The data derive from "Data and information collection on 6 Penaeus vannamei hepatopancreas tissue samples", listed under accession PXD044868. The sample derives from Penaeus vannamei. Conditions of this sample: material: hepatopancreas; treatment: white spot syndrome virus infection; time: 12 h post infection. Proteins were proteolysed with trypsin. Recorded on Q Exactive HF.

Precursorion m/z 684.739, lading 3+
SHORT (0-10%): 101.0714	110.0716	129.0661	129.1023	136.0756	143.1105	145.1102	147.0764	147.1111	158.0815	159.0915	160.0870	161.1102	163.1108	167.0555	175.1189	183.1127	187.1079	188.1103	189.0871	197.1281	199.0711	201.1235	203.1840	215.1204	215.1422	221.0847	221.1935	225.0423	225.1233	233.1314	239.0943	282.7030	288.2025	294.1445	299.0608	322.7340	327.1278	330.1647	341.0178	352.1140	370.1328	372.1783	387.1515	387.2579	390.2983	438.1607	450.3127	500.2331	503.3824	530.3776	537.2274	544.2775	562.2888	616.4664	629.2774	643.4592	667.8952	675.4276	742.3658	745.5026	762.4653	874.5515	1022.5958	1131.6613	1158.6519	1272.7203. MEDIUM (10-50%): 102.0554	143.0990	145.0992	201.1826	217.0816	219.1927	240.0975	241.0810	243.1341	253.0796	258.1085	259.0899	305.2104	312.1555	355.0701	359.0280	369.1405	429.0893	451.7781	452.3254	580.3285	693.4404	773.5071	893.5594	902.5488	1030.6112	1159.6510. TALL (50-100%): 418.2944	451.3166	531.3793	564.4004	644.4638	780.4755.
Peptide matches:
* [iTRAQ8plex]-LIIEEQELSELK[iTRAQ8plex] (prob. 99%)
Modified residues: an iTRAQ 8-plex tag on the N-terminus and an iTRAQ 8-plex tag on K12; Formula: C78[13C]14H158N20[15N]2O29; Monoisotopic mass: 2051.1975 Da; Bond coverage: 11 of 11; Protein match: Mitochondrial proton/calcium exchanger protein (C7M84_021483, A0A423S9H9); Organism: Penaeus vannamei; Precursor neutral mass: 2051.195 Da
Annotation:
101.0714 immonium Q
102.0554 immonium E
183.1127 LS-H2O internal
189.0871 SE-CO internal
199.0711 SE-H2O internal
201.1235 LS internal
217.0816 SE internal
225.1233 IE-H2O internal
240.0975 EQ-H2O internal
241.0810 EE-H2O internal
243.1341 IE internal
258.1085 EQ internal
259.0899 EE internal
282.7030 y_2(2+)
305.2104 whole tag
312.1555 ELS-H2O internal
330.1647 ELS internal
369.1405 EEQ-H2O internal
372.1783 IEE internal
387.1515 EEQ internal
390.2983 a_1
418.2944 b_1
451.3166 y_1
500.2331 IEEQ internal
503.3824 a_2
531.3793 b_2
564.4004 y_2
616.4664 a_3
644.4638 b_3
675.4276 y_3-H2O
693.4404 y_3
762.4653 y_4-H2O
773.5071 b_4
780.4755 y_4
874.5515 a_5
893.5594 y_5
902.5488 b_5
1022.5958 y_6
1030.6112 b_6
1159.6510 b_7
1272.7203 b_8